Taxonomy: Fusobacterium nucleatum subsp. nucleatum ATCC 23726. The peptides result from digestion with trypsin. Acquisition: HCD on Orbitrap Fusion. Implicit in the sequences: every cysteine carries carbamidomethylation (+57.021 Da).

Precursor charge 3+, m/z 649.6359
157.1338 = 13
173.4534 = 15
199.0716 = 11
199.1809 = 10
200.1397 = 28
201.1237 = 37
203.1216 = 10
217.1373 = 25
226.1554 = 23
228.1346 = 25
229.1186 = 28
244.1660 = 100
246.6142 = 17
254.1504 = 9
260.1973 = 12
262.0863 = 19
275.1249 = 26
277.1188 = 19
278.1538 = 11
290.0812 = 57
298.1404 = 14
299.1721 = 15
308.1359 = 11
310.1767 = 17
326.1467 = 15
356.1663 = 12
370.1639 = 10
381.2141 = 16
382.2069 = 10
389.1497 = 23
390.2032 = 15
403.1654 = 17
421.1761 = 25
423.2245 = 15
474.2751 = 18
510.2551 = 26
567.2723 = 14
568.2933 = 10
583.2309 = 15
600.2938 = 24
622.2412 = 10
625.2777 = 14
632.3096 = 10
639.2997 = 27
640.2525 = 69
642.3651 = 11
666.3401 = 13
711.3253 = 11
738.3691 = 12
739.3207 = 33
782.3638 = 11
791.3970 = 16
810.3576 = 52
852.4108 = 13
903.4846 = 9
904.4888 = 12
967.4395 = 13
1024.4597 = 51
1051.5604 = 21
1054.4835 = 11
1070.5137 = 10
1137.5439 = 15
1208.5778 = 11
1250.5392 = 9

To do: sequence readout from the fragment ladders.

Precursor record: m/z 649.6359 | charge 3+ | neutral mass 1945.886 Da.

y ladder, starting at 19.018 for water plus a proton, read from the C-terminus:
y2 310.1767: +291.1589 = a gap that fits K + Y (order open)
y3 381.2141: +71.0374 = A
y4 510.2551: +129.0410 = E
y5 639.2997: +129.0446 = E
y6 738.3691: +99.0694 = V
y7 852.4108: +114.0417 = N
y8 967.4395: +115.0287 = D
y9 1024.4597: +57.0202 = G
y10 1137.5439: +113.0842 = L/I
y11 1208.5778: +71.0339 = A
What is left from the last y ion to MH+: 738.32 = an unresolved gap

b ladder, starting at 1.007 for a proton, read from the N-terminus:
b? 326.1467: +325.1394 = an unresolved gap
b? 583.2309: +257.0842 = a gap that fits C(+57.02) + P, or E + Q (order open)
b? 640.2525: +57.0216 = G
b? 739.3207: +99.0682 = V
b? 810.3576: +71.0369 = A

Sequence with mass gaps: <gap 325.1394><gap 257.0842>GVALGDNVEEA<gap 291.1589>. L stands for leucine or isoleucine, which have the same mass.

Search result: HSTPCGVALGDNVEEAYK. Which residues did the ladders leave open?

325.1394 Da is HST, whose residues add up to 325.139.
257.0842 Da is PC[Carbamidomethyl], whose residues add up to 257.083.
291.1589 Da is YK, whose residues add up to 291.158.
Whole peptide: calculated 1945.884 Da, measured 1945.886.

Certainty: confident
Interpreted peaks:
310.1767 → y2
381.2141 → y3
510.2551 → y4
639.2997 → y5
738.3691 → y6
852.4108 → y7
967.4395 → y8
1024.4597 → y9
1137.5439 → y10
1208.5778 → y11
326.1467 → b3
583.2309 → b5
640.2525 → b6
739.3207 → b7
370.1639 → b7++
810.3576 → b8
308.1359 → b3-H2O
622.2412 → b6-H2O
711.3253 → a7
782.3638 → a8
228.1346 → int(GVA)